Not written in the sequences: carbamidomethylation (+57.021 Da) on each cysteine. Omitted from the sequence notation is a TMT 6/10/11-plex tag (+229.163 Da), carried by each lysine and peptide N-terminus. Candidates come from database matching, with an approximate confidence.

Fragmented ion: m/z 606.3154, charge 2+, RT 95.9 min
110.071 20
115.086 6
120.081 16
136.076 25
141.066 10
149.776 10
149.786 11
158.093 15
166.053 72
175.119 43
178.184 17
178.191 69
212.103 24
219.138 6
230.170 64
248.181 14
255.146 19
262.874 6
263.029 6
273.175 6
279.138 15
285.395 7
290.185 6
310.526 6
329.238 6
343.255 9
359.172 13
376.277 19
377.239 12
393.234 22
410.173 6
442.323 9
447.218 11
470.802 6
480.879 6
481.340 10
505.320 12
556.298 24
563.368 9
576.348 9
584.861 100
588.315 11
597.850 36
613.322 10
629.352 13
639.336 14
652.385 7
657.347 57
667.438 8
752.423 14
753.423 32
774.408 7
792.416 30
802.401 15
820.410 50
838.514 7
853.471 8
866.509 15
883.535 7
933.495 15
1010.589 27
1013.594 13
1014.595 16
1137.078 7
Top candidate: YYTYLIM[Oxidation]
Assignment confidence: high
Also possible: none in contention
PTMs: oxidation on M7; Calculated mass: 1210.6147 Da; Protein match: Complement C3 (C3, P01024); Measured neutral mass: 1210.616 Da
Annotated peaks: imm. Y at 136.076, y1 at 166.053, cleaved tag at 230.170, y2 at 279.138, b1 at 393.234, b2 at 556.298, a3 at 629.352, b3-H2O at 639.336, b3 at 657.347, a4 at 792.416, b4-H2O at 802.401, b4 at 820.410, b5 at 933.495

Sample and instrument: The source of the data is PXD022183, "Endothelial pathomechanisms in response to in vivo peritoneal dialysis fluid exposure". organism=Homo sapiens. The digesting enzyme was trypsin. The mass spectrometer used was Q Exactive, with HCD as the fragmentation method.